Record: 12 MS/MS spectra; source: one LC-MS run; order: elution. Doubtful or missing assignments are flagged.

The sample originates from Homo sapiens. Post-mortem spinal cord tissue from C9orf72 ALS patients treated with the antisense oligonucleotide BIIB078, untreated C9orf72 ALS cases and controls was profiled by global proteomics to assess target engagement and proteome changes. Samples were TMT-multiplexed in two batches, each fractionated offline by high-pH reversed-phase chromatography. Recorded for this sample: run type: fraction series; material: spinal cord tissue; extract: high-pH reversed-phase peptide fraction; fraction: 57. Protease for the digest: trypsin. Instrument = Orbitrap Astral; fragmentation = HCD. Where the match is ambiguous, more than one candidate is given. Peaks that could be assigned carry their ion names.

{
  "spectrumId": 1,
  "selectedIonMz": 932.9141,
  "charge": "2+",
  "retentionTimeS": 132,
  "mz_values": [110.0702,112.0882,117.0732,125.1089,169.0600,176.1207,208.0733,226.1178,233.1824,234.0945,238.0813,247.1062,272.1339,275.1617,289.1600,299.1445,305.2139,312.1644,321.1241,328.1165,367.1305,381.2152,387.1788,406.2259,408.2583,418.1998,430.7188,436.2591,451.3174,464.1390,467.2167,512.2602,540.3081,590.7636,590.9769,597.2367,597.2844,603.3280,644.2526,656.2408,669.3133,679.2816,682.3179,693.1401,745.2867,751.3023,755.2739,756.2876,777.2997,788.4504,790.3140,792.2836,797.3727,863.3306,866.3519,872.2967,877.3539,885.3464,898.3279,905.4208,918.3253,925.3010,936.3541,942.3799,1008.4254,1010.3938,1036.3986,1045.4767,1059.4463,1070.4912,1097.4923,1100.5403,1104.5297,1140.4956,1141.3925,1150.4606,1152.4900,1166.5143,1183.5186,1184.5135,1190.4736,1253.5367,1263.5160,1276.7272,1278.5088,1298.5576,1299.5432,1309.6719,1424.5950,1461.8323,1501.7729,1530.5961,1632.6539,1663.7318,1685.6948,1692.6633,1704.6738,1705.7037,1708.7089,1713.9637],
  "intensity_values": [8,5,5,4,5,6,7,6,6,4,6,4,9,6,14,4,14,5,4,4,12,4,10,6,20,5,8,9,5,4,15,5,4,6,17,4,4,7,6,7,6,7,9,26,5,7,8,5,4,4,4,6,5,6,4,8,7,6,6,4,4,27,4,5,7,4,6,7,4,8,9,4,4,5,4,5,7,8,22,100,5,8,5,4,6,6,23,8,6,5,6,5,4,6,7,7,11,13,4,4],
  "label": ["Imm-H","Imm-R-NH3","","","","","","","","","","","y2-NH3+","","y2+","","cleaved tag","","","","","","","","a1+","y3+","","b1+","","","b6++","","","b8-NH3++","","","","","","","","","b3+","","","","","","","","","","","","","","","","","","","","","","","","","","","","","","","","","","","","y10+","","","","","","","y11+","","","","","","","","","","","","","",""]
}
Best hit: (+304.21)-MMN(+0.98)GGHYTYSENR (confidence 0.40)

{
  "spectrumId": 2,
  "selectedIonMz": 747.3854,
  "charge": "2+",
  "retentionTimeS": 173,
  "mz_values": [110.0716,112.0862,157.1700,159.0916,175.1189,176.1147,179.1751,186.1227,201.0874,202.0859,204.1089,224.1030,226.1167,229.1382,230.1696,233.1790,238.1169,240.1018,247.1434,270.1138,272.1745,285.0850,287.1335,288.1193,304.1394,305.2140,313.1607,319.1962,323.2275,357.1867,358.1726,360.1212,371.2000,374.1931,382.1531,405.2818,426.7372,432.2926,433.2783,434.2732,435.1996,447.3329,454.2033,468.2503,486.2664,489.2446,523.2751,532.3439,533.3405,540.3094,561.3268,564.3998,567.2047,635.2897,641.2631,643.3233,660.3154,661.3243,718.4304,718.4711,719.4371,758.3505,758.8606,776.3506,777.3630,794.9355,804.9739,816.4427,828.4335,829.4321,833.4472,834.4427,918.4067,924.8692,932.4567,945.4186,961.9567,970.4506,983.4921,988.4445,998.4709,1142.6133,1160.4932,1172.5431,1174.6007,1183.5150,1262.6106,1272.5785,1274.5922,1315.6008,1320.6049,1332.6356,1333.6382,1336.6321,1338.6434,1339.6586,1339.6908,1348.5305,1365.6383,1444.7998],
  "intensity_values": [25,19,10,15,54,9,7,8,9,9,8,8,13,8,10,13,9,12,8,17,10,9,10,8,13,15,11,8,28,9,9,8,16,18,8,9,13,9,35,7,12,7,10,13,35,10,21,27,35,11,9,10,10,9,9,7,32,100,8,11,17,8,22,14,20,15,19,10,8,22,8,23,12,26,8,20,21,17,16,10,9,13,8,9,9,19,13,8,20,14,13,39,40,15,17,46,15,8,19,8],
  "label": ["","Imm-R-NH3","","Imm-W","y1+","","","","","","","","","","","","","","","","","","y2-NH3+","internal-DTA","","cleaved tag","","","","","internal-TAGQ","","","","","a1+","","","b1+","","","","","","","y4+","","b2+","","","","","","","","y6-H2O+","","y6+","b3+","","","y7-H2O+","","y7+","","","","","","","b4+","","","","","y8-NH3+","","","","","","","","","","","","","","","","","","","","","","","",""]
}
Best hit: (+304.21)-QVWDTAGQER (confidence 0.99)
Elemental formula: C58[13C]7H101N17[15N]2O21 | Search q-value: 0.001

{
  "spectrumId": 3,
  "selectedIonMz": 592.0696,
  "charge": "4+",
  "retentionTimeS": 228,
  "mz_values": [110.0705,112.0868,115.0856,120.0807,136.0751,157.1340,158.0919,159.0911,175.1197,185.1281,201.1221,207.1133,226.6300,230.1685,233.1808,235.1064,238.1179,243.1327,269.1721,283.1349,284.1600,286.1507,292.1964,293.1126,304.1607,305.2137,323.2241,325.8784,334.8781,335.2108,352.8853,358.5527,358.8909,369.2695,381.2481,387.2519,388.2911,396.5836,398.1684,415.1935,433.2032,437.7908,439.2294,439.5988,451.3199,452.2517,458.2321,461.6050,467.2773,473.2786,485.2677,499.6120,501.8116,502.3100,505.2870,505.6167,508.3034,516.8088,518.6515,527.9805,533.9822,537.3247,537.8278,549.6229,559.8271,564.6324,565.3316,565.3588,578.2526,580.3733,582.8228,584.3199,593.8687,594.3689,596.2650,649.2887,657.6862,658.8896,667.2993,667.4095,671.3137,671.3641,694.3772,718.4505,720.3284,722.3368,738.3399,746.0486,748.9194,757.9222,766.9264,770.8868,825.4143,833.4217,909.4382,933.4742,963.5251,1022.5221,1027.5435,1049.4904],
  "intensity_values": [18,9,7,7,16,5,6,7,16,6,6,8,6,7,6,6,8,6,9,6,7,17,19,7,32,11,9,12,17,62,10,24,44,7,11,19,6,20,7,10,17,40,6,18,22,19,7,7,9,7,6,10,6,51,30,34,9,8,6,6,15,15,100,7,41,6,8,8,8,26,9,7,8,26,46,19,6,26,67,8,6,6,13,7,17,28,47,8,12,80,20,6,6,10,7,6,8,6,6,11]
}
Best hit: none found

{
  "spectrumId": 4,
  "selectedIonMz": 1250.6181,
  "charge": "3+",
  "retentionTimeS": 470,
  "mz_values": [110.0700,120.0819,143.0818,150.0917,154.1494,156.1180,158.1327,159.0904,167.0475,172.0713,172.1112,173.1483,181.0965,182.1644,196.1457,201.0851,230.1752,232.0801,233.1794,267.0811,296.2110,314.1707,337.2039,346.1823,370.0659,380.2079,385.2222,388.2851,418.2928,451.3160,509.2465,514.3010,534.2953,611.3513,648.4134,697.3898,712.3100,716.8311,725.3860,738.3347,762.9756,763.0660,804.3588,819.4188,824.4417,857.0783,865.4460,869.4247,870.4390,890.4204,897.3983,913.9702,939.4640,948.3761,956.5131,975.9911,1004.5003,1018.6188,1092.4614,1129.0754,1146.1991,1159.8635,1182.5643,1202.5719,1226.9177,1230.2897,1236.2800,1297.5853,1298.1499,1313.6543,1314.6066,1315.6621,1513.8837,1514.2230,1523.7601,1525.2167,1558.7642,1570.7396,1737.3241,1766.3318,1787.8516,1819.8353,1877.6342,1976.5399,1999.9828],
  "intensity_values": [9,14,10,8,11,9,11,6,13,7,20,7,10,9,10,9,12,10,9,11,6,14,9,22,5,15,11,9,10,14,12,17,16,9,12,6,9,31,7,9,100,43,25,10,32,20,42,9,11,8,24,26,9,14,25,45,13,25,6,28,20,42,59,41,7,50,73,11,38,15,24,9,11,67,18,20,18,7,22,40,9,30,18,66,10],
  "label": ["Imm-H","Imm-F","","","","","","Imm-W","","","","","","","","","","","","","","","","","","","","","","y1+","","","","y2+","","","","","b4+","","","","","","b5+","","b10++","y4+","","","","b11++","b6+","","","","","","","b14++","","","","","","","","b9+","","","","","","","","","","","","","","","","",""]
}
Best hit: (+304.21)-EFGSVDDENK(+304.21)PIWMHAEEREEC(+57.02)K(+304.21) at M+2 (confidence 0.80)

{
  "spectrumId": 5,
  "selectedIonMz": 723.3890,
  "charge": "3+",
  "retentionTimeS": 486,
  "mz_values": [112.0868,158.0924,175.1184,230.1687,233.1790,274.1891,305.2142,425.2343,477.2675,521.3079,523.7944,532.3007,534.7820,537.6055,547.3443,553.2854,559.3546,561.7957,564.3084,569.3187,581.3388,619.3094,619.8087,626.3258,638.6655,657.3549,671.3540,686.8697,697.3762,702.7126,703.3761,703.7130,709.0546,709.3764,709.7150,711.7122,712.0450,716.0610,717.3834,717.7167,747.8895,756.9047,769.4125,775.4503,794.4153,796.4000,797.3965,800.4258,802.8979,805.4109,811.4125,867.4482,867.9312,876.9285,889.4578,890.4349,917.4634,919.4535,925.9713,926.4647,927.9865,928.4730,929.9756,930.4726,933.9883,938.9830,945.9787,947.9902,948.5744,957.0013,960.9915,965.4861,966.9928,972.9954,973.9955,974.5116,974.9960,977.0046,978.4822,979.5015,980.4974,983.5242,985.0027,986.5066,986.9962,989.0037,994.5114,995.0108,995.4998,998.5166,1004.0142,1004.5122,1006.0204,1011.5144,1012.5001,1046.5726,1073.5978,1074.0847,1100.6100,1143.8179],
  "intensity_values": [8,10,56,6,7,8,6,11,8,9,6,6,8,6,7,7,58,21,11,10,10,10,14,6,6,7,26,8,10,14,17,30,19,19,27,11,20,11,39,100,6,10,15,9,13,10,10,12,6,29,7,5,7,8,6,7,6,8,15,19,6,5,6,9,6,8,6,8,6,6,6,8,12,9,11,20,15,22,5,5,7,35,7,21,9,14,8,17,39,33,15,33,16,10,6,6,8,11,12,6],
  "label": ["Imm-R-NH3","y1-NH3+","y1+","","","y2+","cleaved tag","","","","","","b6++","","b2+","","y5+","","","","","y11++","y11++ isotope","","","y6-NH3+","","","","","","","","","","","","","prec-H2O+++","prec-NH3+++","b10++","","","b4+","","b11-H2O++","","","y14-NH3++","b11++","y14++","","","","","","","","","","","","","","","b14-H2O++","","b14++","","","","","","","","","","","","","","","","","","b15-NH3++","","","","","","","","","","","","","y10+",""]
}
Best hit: (+304.21)-LEVERDNLAQDLATVR with a sodium ion in place of a proton (+21.982 Da) (unlocalised) (confidence 0.90)
Protein: Glial fibrillary acidic protein (GFAP, P14136) | Location: 137-152 | Species: Homo sapiens

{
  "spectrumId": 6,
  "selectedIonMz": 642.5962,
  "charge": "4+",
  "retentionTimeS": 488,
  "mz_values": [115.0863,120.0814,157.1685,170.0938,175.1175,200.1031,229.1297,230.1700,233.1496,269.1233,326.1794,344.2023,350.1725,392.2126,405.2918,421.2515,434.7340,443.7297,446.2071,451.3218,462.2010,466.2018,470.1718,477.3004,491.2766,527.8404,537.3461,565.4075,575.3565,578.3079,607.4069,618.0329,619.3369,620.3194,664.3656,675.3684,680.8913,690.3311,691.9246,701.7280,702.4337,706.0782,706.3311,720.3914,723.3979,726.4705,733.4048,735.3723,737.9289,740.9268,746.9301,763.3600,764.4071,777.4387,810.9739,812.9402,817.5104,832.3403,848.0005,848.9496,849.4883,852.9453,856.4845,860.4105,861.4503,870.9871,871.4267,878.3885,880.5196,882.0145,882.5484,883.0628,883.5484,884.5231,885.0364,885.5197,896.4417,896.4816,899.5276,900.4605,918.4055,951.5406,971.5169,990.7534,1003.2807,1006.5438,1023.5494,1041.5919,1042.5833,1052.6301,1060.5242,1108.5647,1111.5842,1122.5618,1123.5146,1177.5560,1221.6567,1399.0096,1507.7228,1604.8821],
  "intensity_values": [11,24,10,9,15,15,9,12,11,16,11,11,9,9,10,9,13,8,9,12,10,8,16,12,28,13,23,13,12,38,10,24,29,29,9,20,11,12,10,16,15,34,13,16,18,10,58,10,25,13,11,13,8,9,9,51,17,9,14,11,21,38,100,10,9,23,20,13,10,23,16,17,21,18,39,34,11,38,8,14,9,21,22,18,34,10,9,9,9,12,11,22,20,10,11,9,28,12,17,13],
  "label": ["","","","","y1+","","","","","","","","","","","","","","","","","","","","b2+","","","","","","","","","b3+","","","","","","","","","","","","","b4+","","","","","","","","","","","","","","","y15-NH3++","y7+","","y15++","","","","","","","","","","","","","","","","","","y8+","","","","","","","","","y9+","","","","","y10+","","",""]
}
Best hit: (+304.21)-GEEILSGAQ(+0.98)RIHDPQLLTER (confidence 0.85)
Elemental formula: C104[13C]7H184N30[15N]2O37 | Protein: Aspartate--tRNA ligase, cytoplasmic (DARS1, P14868) | Location: 422-441 | Species: Homo sapiens

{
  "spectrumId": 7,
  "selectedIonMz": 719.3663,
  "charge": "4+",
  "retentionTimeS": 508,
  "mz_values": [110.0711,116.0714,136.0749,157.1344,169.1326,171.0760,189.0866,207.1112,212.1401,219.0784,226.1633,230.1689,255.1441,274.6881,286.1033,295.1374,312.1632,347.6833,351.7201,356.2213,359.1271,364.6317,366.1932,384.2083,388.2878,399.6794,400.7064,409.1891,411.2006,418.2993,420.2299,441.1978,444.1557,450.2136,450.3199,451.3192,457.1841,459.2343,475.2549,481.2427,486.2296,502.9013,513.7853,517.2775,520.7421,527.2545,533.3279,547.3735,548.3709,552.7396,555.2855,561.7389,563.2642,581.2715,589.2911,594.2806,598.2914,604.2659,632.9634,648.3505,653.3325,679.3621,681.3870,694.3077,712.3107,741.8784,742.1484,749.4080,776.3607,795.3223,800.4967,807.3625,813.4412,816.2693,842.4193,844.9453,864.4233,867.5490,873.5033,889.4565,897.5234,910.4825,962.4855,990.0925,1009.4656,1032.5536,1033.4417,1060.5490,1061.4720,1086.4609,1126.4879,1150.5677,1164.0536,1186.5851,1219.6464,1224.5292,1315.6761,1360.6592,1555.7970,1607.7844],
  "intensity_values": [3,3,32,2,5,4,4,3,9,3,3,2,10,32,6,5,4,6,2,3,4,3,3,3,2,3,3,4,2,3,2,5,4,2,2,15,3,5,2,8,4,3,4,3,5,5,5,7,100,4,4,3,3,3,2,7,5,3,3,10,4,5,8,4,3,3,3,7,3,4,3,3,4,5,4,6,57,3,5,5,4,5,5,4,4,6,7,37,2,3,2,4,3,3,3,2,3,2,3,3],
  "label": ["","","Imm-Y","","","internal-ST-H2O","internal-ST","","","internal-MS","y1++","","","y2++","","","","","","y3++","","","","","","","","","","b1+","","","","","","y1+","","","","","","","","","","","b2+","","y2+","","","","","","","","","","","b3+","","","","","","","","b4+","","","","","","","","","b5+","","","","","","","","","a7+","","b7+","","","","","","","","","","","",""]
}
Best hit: (+304.21)-LDDTDPVPRGAGSAMSTDAYPK(+304.21) at M+2 (confidence 0.80)

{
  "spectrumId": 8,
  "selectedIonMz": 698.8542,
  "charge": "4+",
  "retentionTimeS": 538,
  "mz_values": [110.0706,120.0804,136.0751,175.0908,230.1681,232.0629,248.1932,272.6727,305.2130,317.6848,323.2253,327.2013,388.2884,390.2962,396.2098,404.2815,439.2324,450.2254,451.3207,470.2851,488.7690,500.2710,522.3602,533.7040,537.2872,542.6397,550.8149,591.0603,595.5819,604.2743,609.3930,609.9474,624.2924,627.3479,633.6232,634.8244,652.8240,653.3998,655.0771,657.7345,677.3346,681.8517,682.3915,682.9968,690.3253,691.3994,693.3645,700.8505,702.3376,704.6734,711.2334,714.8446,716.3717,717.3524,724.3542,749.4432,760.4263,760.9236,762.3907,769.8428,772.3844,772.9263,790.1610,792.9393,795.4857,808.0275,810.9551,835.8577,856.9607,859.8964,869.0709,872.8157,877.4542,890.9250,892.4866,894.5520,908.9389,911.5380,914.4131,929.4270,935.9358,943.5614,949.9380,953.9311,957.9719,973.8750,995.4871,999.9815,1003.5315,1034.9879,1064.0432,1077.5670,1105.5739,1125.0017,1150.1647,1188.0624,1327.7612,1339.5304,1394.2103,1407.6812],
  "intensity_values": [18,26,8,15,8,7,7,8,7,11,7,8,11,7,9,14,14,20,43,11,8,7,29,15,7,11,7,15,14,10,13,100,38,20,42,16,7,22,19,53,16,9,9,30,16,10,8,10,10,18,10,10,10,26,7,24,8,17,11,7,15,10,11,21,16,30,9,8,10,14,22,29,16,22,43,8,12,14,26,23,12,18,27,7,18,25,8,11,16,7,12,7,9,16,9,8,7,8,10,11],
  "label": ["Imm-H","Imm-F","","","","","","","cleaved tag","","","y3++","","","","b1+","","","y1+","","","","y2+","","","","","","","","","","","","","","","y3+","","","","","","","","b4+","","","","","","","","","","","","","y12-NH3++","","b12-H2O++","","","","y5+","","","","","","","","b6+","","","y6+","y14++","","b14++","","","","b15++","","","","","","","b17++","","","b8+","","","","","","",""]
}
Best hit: (+304.21)-VTGEADVEFATHEDAVAAMAK(+304.21), carrying a sodium ion in place of a proton (+21.982 Da) at an undetermined site (confidence 0.90)
Protein: Heterogeneous nuclear ribonucleoprotein H2 (HNRNPH2, P55795) | Location: 327-347 | Species: Homo sapiens

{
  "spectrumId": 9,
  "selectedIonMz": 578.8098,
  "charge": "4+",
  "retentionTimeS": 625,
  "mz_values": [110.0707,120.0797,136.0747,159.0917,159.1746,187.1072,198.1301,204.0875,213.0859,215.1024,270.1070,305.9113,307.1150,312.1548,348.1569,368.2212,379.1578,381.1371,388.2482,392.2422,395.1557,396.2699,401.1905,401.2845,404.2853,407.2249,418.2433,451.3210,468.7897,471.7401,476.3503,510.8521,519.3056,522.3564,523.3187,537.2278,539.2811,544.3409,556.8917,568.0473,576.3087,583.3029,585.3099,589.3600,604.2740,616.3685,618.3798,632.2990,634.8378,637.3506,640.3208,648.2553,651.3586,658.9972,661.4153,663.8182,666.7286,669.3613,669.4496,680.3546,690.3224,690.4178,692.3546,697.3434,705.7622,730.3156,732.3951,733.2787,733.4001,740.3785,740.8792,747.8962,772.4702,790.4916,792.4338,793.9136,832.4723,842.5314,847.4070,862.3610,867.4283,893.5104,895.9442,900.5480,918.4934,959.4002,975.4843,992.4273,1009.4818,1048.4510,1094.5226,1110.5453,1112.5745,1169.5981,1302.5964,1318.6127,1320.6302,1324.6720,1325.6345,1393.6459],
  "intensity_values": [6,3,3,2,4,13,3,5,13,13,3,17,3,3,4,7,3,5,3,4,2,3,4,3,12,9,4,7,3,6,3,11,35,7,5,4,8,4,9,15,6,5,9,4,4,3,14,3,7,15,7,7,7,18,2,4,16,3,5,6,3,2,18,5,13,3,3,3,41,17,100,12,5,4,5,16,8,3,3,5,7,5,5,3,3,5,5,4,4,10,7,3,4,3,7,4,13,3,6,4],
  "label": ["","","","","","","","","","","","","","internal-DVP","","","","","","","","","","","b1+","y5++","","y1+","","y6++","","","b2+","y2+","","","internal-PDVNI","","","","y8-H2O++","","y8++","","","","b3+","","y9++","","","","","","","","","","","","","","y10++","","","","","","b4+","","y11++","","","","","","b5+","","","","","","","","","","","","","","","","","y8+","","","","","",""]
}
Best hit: (+304.21)-VDVDVPDVNIEGPDAK(+304.21) plus a sodium ion in place of a proton (+21.982 Da), site not determined (confidence 0.90)
Protein: Neuroblast differentiation-associated protein AHNAK (AHNAK, Q09666) | Species: Homo sapiens

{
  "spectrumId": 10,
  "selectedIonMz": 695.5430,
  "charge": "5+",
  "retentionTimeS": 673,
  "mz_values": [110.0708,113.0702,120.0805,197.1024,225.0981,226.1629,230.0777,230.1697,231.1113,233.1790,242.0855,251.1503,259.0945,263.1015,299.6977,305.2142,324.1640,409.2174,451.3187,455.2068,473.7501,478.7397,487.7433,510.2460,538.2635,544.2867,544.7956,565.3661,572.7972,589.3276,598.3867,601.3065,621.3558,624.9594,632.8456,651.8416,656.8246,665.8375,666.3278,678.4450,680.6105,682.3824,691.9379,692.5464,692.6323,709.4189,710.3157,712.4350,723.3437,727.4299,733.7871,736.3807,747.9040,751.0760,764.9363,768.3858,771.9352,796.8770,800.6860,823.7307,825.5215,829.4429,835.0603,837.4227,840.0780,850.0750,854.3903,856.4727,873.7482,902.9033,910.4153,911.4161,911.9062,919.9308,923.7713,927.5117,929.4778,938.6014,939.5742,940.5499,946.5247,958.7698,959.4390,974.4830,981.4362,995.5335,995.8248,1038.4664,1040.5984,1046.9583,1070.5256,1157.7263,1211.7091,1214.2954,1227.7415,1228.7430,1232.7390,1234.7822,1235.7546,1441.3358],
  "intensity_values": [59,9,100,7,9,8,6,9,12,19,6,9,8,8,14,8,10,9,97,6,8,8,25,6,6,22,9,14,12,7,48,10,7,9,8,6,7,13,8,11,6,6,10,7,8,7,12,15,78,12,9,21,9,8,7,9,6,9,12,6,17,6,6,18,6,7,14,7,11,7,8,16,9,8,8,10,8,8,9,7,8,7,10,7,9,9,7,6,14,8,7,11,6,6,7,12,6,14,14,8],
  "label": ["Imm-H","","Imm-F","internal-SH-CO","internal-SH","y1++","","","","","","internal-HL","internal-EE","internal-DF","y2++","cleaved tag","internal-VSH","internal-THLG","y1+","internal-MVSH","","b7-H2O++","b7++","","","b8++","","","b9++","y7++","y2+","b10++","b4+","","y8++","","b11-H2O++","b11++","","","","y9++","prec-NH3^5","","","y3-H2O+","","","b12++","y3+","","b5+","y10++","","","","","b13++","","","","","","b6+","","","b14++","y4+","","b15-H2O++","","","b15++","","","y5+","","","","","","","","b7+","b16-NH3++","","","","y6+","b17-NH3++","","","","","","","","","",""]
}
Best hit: (+304.21)-STAGDTHLGGEDFDN(+0.98)RMVSHLAEEFK(+304.21) at M+1 (confidence 0.90)
Elemental formula: C137[13C]14H232N36[15N]4O51S | Protein: Heat shock-related 70 kDa protein 2 (HSPA2, P54652) | Location: 224-249 | Species: Homo sapiens

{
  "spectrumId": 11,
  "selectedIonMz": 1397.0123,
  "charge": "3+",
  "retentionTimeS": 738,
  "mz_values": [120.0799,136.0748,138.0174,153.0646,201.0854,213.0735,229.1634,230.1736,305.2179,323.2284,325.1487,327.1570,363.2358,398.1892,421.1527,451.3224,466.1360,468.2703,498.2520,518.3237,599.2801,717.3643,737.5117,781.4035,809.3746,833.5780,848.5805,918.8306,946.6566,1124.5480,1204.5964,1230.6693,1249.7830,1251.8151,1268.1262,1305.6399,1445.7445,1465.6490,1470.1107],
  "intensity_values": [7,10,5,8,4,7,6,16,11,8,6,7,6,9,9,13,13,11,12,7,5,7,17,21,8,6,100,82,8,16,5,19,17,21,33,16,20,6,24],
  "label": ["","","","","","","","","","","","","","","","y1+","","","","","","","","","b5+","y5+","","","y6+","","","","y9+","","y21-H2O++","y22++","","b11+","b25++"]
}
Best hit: (+304.21)-GTGC(+57.02)EPEEAVMIGDDC(+57.02)RDDVGGAQDVGM(+15.99)LGILVK(+304.21) at M+1 (confidence 0.60)

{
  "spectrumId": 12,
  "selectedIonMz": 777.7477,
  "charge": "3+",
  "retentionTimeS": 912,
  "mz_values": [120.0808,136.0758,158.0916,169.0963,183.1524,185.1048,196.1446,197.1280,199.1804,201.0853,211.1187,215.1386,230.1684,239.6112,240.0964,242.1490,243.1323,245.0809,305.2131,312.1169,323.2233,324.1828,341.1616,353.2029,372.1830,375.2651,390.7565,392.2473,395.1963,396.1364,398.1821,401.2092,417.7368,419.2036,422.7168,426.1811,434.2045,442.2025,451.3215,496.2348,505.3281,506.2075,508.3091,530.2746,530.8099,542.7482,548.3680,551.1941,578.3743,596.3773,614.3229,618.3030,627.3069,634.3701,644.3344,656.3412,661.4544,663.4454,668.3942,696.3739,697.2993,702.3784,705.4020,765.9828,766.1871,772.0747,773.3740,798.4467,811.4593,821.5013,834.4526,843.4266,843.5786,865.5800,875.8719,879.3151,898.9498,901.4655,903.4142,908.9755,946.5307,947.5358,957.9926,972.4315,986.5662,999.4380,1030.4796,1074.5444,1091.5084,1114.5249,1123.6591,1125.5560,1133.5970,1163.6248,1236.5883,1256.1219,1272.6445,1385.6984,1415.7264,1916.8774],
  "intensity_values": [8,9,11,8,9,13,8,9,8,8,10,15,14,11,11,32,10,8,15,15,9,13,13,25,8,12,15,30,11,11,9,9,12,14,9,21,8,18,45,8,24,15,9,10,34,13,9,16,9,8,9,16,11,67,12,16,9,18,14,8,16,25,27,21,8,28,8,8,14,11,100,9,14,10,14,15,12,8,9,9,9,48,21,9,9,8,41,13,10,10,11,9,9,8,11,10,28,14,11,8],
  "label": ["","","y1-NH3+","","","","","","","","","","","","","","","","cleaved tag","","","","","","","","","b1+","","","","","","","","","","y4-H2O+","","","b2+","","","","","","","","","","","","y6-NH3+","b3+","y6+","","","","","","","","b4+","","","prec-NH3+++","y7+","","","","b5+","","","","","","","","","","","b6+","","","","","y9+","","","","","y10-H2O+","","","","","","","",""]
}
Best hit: (+304.21)-SLEAEILQLQEELAS(-18.01)SER (confidence 0.15) or (+304.21)-SLEAEILQLQEELASS(-18.01)ER (confidence 0.15) or (+304.21)-SLEAEILQLQEELASSE(-18.01)R (confidence 0.10)